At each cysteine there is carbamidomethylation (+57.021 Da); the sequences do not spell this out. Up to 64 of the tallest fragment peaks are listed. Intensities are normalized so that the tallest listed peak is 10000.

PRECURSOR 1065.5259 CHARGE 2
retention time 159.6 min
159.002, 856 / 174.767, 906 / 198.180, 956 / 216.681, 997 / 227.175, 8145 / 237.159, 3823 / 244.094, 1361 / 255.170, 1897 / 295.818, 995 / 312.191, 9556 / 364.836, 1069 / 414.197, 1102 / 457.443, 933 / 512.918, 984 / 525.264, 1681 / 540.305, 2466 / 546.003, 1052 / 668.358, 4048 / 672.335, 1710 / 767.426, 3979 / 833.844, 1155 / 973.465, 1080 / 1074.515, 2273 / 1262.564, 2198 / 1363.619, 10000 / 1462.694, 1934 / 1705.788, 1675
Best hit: [Acetyl]-IVGLDQVTGMTETAFGSAYK (90%)
Molecular formula: C94H148N22O32S
Precursor error: +1.0 ppm
Share of listed intensity explained: 86%
Cleavages seen: 11 of 19
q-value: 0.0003
Residues the ladder does not order: I1-V2, G9-M10, E12-A14, G16-K20
Ion assignments: y13 = 1363.619, b3 = 312.191, a2 = 227.175, b6 = 668.358, b7 = 767.426, b2-H2O = 237.159, b5 = 540.305, y10 = 1074.515, y12 = 1262.564, y14 = 1462.694, b2 = 255.170, y6 = 672.335, y5 = 525.264, y16 = 1705.788, internal DQ = 244.094, internal GLDQ = 414.197, y9 = 973.465

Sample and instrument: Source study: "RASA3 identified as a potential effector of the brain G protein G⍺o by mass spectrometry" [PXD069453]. Sample source (organism): Mus musculus. Experimental condition: material: whole brain lysate immunoprecipitate; treatment: anti-Gαo IP, GTPγS; dose: 100 µM nucleotide; extract: gel plug in-gel tryptic digest. Proteins were proteolysed with trypsin. Mass spectrometer: Q Exactive Plus. Fragmentation method: HCD.